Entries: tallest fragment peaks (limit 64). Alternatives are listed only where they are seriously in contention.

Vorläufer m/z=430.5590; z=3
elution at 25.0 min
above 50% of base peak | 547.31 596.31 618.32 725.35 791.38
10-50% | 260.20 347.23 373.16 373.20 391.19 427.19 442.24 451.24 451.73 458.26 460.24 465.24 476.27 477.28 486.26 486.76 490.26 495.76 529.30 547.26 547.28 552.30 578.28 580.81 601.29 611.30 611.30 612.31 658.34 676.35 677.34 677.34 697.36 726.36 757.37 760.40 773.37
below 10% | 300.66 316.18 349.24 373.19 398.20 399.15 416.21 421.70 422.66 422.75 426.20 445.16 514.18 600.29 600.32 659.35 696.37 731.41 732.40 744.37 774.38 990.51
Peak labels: y2 +LK 260.20, y3 +S 347.23, y4 +E 476.27, y5 +A 547.31, y6 +E 676.35, y7 +D 791.38, y8++ +K 460.24, y9 +A 990.51, y9++ 495.76, y10++ +L 552.30, y11++ +G 580.81, y4-H2O 458.26, y5-H2O 529.30, y6-H2O 658.34, y7-H2O 773.37, y8-H2O++ 451.24, y8-NH3++ 451.73, b6-H2O 596.31, b7-H2O 725.35
Likeliest peptide: EGLAKDEAESLK
P(correct): 99%
PTMs: none
Precursor mass error: +3.2 ppm
Cleavages seen: 10 of 11
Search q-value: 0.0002
Source protein: Large ribosomal subunit protein bL12 (rplL, A0A076IUH2)
Observed mass: 1288.655 Da
Stretches of unproven order: L11-K12

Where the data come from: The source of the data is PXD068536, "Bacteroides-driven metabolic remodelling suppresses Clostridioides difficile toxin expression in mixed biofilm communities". Organism: Phocaeicola dorei CL02T00C15. Sample conditions: strain: CL02T00C15; medium: SAB+ broth. The peptides result from digestion with trypsin. Acquired on timsTOF Pro.